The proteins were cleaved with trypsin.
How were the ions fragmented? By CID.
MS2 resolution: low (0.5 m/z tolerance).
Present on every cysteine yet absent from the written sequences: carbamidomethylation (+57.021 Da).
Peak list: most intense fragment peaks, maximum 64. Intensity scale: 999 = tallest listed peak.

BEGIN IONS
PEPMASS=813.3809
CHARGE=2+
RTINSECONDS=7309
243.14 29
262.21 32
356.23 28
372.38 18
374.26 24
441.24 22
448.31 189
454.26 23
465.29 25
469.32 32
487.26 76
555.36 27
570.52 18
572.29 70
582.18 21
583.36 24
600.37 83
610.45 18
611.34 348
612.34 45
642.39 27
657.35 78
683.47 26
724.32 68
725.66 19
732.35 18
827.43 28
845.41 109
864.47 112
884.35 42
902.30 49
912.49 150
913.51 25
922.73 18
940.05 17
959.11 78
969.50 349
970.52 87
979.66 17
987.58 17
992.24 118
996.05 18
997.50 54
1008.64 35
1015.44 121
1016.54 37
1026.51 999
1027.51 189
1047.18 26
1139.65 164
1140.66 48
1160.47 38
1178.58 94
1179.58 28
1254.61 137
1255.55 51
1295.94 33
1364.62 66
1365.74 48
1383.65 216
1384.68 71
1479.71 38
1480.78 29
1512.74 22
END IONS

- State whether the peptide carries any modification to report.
  No, there is none to report.

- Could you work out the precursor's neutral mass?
  Result 1624.747 Da; calc: (m/z − 1.00728) × 2.

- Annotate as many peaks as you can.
  y2+ +DK (262.21); y3+ +W (448.31); y4+ +Y (611.34); y5+ +L (724.32); y7+ +MG (912.49); y8+ +G (969.50); y9+ +G (1026.51); y10+ +L (1139.65); y11+ +D (1254.61); y12+ +E (1383.65); y13+ +E (1512.74); b2+ +IE (243.14); b4+ +ED (487.26); b5+ +L (600.37); b6+ +G (657.35); b8+ +GM (845.41); b9+ +G (902.30); b10+ +L (1015.44); b11+ +Y (1178.58); b12+ +W (1364.62); b13+ +D (1479.71); y9-H2O+ (1008.64); b4-H2O+ (469.32); b5-H2O+ (582.18); b8-H2O+ (827.43); b9-H2O+ (884.35); b10-H2O+ (997.50); b11-H2O+ (1160.47); a5+ (572.29); y4+ 13C (612.34); y7+ 13C (913.51); y8+ 13C (970.52); b10+ 13C (1016.54); y9+ 13C (1027.51); y10+ 13C (1140.66); b11+ 13C (1179.58); y11+ 13C (1255.55); y12+ 13C (1384.68); b13+ 13C (1480.78)

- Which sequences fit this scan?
  IEEDLGGMGLYWDK (0.99)

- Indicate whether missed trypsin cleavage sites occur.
  Missed sites: 0.

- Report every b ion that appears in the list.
  b2, b4, b5, b6, b8, b9, b10, b11, b12 and b13.